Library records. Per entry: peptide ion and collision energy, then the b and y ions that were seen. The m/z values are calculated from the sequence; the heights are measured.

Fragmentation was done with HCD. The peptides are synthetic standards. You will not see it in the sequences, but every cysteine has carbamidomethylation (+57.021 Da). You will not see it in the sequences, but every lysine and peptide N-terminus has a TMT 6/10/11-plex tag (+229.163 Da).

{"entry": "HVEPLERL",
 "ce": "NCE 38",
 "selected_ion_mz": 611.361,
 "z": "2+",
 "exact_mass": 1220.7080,
 "ions": [
  {"mz": 132.102, "intensity": 5, "ann": "y1"},
  {"mz": 288.203, "intensity": 28, "ann": "y2"},
  {"mz": 346.700, "intensity": 37, "ann": "b4++"},
  {"mz": 367.229, "intensity": 63, "ann": "b1"},
  {"mz": 466.298, "intensity": 33, "ann": "b2"},
  {"mz": 545.814, "intensity": 27, "ann": "b7++"},
  {"mz": 595.340, "intensity": 100, "ann": "b3"},
  {"mz": 627.382, "intensity": 78, "ann": "y5"},
  {"mz": 756.425, "intensity": 20, "ann": "y6"},
  {"mz": 805.477, "intensity": 20, "ann": "b5"},
  {"mz": 855.493, "intensity": 45, "ann": "y7"},
  {"mz": 934.520, "intensity": 22, "ann": "b6"}
]}

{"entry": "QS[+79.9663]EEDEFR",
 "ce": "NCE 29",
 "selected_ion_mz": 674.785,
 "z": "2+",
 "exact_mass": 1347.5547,
 "ions": [
  {"mz": 175.119, "intensity": 29, "ann": "y1"},
  {"mz": 322.187, "intensity": 100, "ann": "y2"},
  {"mz": 358.229, "intensity": 21, "ann": "b1"},
  {"mz": 451.230, "intensity": 66, "ann": "y3"},
  {"mz": 525.227, "intensity": 7, "ann": "b2"},
  {"mz": 566.257, "intensity": 17, "ann": "y4"},
  {"mz": 654.270, "intensity": 4, "ann": "b3"},
  {"mz": 695.299, "intensity": 12, "ann": "y5"},
  {"mz": 783.312, "intensity": 8, "ann": "b4"},
  {"mz": 824.342, "intensity": 21, "ann": "y6"},
  {"mz": 898.339, "intensity": 21, "ann": "b5"},
  {"mz": 991.340, "intensity": 2, "ann": "y7"},
  {"mz": 1027.382, "intensity": 21, "ann": "b6"},
  {"mz": 1174.450, "intensity": 5, "ann": "b7"}
]}

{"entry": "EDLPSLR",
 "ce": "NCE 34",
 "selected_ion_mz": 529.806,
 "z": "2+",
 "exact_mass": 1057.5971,
 "ions": [
  {"mz": 175.119, "intensity": 82, "ann": "y1"},
  {"mz": 288.203, "intensity": 5, "ann": "y2"},
  {"mz": 359.213, "intensity": 12, "ann": "b1"},
  {"mz": 375.235, "intensity": 1, "ann": "y3"},
  {"mz": 472.288, "intensity": 14, "ann": "y4"},
  {"mz": 474.240, "intensity": 100, "ann": "b2"},
  {"mz": 585.372, "intensity": 70, "ann": "y5"},
  {"mz": 587.324, "intensity": 32, "ann": "b3"},
  {"mz": 684.377, "intensity": 2, "ann": "b4"},
  {"mz": 700.399, "intensity": 6, "ann": "y6"},
  {"mz": 771.409, "intensity": 18, "ann": "b5"},
  {"mz": 884.493, "intensity": 7, "ann": "b6"}
]}